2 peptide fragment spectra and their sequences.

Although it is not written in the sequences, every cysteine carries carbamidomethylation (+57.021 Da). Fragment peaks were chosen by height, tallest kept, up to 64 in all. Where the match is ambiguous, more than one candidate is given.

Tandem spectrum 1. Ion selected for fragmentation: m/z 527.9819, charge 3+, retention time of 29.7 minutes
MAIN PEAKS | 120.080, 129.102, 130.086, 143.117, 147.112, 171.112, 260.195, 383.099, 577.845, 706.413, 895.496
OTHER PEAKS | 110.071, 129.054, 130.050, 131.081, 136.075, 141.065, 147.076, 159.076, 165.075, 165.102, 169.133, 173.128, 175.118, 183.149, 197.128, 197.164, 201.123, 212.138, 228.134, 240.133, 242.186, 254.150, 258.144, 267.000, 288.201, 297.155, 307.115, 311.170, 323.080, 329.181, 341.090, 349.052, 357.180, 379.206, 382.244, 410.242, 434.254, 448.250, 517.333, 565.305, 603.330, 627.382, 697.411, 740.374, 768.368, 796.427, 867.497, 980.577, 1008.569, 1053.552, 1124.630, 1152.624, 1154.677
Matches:
  GIGTVPVGRVETGVIK - fairly high, 90%
Measured neutral mass: 1580.924 Da
Fragment ions:
y1-H2O+	129.102
y1-NH3+	130.086
GT-CO internal	131.081
GT-H2O internal	141.065
a2+	143.117
y1+	147.112
GT internal	159.076
VP-CO internal	169.133
b2+	171.112
TV-CO internal	173.128
VP internal	197.128
TV internal	201.123
b3+	228.134
GTV-H2O internal	240.133
y2-H2O+	242.186
PVG internal	254.150
GTV internal	258.144
y2+	260.195
b4-H2O+	311.170
b4+	329.181
b5-H2O+	410.242
y5+	517.333
y11++	577.845
b13-H2O++	603.330
y12++	627.382
y14-H2O++	697.411
y14++	706.413
y11+	1154.677

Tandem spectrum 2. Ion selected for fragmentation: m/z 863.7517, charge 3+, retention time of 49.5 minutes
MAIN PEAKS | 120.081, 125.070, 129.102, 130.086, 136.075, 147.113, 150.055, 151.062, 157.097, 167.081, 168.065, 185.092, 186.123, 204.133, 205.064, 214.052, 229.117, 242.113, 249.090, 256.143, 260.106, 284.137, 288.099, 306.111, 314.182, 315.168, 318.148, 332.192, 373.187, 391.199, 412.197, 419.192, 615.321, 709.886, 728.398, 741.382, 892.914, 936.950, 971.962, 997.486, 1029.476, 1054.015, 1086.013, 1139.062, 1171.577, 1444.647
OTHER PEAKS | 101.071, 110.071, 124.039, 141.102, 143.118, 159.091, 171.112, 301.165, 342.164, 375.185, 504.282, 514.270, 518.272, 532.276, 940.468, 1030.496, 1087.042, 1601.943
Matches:
  DMGLLDASTSDGRVM(ox)FFLPWQGK as its M+2 isotope - fairly high, 90%
Measured neutral mass: 2588.233 Da (M+2 peak)
Fragment ions:
immonium Q	101.071
immonium F	120.081
y1-H2O+	129.102
y1-NH3+	130.086
y1+	147.113
immonium W	159.091
y2-H2O+	186.123
y2+	204.133
y3-H2O+	314.182
y3-NH3+	315.168
y3+	332.192
PWQ internal	412.197
y4+	518.272
y5+	615.321
y6+	728.398
y12++	741.382
y17++	971.962
y18-CH4SO++	997.486
y18++	1029.476
y19++	1086.013

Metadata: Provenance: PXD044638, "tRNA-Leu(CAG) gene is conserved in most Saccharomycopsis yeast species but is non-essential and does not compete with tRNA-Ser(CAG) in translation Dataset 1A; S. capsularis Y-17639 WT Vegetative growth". Sampled organism(s): Saccharomycopsis capsularis. Cells scraped from plates, lysed and digested with LysC/trypsin using Preomics iST kit, with or without iST column fractionation; C18 nanoLC (60 or 180 min gradient) on Q Exactive, data-dependent top-12 HCD. Sample conditions: strain: NRRL Y-17639; genotype: wild type; material: cells; medium: YPD agar; time: vegetative growth, 3 days. Cleaved with trypsin. Setup: Q Exactive, HCD.